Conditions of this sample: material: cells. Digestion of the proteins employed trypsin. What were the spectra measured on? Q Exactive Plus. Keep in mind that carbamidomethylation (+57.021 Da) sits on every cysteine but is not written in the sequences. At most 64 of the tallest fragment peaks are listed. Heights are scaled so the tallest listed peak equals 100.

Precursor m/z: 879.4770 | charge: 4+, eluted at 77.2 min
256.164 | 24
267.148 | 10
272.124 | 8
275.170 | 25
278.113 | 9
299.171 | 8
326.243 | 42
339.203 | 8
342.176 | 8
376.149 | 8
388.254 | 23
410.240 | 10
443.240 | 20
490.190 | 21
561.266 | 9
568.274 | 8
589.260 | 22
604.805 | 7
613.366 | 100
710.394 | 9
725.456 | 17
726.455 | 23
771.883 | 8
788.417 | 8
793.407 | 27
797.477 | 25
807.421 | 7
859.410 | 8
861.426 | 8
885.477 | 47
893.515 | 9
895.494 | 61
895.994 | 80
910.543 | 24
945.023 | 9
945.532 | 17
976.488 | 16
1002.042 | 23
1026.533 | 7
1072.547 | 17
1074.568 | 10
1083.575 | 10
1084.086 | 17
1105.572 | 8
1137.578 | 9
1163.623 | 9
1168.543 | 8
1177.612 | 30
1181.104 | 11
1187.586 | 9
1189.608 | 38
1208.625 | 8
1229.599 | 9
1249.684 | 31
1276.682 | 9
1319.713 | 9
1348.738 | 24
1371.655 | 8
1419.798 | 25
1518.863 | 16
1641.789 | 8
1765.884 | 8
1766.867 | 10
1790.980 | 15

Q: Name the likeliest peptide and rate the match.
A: {"IVIITNAAGGLNPDYNVGDVVAVSDHLALPQLAGK": "almost certain"}

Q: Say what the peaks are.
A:
272.124  int. VGD
275.170  y3+
278.113  int. YN
299.171  int. AGGL
326.243  b3+
339.203  int. LPQ
342.176  int. GGLN
376.149  int. PDY
388.254  y4+
410.240  int. ALPQ
490.190  int. NPDY
589.260  int. PDYNV
613.366  y6+
710.394  y14++
725.456  b7+
726.455  y7+
793.407  y23+++
797.477  y8+
893.515  b10-NH3+
895.494  y18++
895.994  y18++ 13C
910.543  b10+
945.023  y19++
945.532  y19++ 13C
1002.042  y20++
1074.568  y21-H2O++
1083.575  y21++
1084.086  y21++ 13C
1181.104  y23-NH3++
1189.608  y23++
1249.684  y12+
1348.738  y13+
1419.798  y14+
1518.863  y15+
1765.884  b18-NH3+

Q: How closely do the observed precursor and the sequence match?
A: Calculation gives m/z 879.4781, hence an error of -1.2 ppm.

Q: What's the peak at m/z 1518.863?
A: m/z 1518.863, ion y15+, the last 15 residues (VAVSDHLALPQLAGK), charge 1+.